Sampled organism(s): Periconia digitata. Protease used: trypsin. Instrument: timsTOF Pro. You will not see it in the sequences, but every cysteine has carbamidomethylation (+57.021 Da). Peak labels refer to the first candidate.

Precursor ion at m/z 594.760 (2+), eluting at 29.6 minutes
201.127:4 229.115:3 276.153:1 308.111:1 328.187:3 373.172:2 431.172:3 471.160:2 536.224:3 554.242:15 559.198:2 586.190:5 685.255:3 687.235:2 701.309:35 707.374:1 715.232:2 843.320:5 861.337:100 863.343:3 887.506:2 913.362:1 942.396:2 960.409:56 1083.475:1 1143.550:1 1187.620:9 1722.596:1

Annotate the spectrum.
  229.115 b2
  276.153 y2
  328.187 b3
  373.172 y3-H2O
  431.172 y6 2+
  536.224 y4-H2O
  554.242 y4
  586.190 internal CFYD
  701.309 y5
  843.320 y6-H2O
  861.337 y6
  913.362 b7
  942.396 y7-H2O
  960.409 y7

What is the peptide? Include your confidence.
DLVCFYDEK
How sure: confident, 99%

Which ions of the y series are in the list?
y2, y4, y5, y6 and y7.